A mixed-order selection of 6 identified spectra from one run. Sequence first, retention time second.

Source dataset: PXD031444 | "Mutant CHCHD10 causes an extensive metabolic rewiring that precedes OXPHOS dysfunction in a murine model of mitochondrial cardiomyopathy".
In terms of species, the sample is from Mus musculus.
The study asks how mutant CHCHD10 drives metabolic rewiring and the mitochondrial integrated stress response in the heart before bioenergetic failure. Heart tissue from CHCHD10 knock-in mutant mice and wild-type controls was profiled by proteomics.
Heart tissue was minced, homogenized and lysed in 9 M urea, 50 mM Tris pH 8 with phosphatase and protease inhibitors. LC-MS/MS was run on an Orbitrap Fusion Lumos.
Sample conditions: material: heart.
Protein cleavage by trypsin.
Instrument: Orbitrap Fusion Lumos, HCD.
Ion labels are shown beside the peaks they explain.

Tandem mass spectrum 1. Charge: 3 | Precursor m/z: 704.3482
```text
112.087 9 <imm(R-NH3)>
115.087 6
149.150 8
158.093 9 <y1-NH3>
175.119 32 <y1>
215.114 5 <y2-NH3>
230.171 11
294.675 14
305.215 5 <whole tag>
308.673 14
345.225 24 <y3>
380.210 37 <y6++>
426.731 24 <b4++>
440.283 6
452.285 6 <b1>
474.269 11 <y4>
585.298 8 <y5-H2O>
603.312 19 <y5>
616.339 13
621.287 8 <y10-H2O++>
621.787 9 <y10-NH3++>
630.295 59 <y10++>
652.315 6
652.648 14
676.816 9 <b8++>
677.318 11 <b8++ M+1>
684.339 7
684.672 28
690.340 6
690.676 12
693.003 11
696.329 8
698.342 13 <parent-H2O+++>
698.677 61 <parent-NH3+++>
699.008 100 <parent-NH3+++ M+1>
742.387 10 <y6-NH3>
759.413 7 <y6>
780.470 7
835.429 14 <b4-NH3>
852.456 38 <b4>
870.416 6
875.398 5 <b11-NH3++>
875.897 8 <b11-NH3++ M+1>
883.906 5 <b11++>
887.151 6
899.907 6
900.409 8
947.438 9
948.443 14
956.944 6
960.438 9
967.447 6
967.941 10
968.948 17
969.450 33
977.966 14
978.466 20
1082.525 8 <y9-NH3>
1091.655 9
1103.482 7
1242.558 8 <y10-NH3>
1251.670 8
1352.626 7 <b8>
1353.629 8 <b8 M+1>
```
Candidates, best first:
* [TMTpro]-FREDC[Carbamidomethyl]PQDREELGR: almost certain, 99%
Retention time: 21.5 min

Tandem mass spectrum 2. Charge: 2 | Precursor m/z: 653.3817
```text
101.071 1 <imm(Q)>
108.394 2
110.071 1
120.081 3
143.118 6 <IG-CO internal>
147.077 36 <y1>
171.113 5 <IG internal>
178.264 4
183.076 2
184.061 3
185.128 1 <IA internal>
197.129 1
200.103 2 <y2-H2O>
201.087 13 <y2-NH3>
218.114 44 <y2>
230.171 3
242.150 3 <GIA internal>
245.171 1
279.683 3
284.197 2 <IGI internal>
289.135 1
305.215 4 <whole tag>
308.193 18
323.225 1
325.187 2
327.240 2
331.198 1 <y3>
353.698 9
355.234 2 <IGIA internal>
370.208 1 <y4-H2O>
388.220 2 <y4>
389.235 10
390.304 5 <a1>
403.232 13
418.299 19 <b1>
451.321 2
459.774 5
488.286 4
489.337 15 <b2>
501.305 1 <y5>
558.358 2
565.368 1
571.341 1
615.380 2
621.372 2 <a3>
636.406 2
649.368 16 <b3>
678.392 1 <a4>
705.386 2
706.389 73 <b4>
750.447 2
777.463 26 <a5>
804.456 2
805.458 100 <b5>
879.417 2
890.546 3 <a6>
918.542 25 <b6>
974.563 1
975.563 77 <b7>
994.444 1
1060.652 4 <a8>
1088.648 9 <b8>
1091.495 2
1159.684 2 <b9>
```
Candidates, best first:
* [TMTpro]-LAC[Carbamidomethyl]GVIGIAQ: almost certain, 99%
Retention time: 72.6 min

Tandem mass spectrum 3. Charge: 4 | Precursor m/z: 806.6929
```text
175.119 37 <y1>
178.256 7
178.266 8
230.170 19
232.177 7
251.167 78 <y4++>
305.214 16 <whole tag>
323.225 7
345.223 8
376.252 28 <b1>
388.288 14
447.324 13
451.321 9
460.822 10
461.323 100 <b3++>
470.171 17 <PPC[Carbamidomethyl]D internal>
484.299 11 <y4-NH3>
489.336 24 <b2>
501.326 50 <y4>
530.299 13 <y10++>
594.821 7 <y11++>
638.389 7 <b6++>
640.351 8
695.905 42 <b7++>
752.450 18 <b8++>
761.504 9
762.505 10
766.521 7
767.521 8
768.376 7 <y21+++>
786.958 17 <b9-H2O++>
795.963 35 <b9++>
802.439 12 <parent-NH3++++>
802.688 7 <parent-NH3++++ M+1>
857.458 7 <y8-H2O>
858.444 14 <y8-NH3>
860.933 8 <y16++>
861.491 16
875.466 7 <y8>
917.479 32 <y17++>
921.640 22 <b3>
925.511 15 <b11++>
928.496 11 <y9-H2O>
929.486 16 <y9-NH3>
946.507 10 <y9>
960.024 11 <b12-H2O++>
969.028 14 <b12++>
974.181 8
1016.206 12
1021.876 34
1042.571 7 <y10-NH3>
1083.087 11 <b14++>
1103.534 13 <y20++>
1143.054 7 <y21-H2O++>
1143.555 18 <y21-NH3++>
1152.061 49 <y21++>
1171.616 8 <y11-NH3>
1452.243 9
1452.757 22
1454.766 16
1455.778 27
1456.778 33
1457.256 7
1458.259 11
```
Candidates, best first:
* [TMTpro]-ALK[TMTpro]PPC[Carbamidomethyl]DLSMQSVEIAGTTDGIRR: almost certain, 99%
Retention time: 65.4 min

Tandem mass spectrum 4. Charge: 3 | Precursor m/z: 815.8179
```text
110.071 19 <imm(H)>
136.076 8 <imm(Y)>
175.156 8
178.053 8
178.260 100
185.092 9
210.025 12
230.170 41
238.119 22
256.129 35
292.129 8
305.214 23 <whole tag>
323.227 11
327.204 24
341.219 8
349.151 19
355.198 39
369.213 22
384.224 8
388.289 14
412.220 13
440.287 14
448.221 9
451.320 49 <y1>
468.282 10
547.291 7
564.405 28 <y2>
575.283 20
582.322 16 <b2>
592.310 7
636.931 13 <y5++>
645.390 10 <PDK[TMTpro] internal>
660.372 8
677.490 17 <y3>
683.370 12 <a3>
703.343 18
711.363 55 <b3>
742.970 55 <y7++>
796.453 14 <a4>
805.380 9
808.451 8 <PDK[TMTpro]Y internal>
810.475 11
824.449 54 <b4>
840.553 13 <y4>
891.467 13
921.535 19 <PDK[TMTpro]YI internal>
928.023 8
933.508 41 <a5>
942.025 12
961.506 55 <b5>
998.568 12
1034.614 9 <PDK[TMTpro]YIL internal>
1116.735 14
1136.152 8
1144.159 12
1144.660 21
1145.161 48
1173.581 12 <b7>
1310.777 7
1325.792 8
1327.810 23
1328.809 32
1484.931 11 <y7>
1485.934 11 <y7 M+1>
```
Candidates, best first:
* [TMTpro]-NYELHPDK[TMTpro]YILK[TMTpro]: almost certain, 99%
Retention time: 52.5 min

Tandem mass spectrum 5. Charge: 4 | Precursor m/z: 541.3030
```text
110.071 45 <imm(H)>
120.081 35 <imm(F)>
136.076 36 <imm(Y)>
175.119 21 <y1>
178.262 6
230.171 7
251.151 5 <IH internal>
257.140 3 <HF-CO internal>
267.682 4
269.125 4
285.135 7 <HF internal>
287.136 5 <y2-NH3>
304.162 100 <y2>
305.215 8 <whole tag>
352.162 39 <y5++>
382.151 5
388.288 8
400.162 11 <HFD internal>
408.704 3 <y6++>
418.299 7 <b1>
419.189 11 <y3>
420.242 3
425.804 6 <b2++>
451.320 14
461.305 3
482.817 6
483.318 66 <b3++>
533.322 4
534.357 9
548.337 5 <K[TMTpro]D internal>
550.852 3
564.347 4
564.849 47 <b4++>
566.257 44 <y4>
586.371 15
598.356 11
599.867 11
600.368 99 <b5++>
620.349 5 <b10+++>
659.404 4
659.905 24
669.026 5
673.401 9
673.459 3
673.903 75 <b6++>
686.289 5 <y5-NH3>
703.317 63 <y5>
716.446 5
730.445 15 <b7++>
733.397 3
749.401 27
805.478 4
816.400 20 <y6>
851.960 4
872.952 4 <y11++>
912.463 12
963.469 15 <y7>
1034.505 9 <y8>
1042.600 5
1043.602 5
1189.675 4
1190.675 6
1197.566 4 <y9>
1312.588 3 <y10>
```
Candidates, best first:
* [TMTpro]-LK[TMTpro]DYAFIHFDER: almost certain, 99%
Retention time: 66.3 min

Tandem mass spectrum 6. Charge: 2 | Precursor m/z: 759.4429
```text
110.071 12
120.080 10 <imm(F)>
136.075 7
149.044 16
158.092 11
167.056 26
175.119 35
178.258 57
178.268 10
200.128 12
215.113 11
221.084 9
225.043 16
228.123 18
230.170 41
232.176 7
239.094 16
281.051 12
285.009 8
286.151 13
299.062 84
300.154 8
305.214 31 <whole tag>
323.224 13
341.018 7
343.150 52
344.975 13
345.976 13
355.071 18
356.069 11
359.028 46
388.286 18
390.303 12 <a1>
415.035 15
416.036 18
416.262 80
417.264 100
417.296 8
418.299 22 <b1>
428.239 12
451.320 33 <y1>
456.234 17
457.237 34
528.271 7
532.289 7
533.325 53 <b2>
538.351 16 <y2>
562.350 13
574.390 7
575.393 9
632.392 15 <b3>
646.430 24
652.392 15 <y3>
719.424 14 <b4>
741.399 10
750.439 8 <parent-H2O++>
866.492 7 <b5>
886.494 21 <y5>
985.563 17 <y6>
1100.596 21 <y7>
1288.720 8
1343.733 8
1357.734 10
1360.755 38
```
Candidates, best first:
* [TMTpro]-IDVSFNSK[TMTpro]: almost certain, 99%
Retention time: 58.2 min